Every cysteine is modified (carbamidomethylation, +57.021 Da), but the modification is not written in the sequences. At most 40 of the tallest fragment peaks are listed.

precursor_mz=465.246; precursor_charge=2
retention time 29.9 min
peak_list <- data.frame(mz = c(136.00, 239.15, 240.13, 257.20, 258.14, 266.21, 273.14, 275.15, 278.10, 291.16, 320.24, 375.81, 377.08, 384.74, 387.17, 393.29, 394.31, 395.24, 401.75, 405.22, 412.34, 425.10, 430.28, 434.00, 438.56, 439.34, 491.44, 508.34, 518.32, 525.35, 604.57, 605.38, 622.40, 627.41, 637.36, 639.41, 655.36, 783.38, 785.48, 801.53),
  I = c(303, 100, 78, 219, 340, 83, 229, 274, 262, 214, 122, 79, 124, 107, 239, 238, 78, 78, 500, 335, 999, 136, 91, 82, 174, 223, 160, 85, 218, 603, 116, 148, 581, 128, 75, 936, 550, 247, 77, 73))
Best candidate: [Formyl]-VYNLHQK [90%]
PTMs: formylation on the N-terminus
Formula: C42H64N12O12
Bonds covered: 6 of 6
Organism: Rattus norvegicus
Precursor neutral mass: 928.477 Da
Residues whose order the peaks leave open: none
Marked peaks: 275.15 = y2, 412.34 = y3, 525.35 = y4, 639.41 = y5, 320.24 = y5^2, 401.75 = y6^2, 291.16 = b2, 405.22 = b3, 518.32 = b4, 655.36 = b5, 783.38 = b6, 257.20 = y2-H2O, 258.14 = y2-NH3, 508.34 = y4-NH3, 622.40 = y5-NH3, 785.48 = y6-NH3, 273.14 = b2-H2O, 387.17 = b3-H2O, 637.36 = b5-H2O, 377.08 = a3, 136.00 = immonium Y

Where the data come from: Material from Rattus norvegicus was analysed. Experimental condition: material: brain membranes; extract: affinity purified protein complexes, in-gel tryptic digest. The peptides come from proteins digested with trypsin. Recorded on LTQ Orbitrap Elite. The fragment scans are low resolution (about ±0.5 m/z).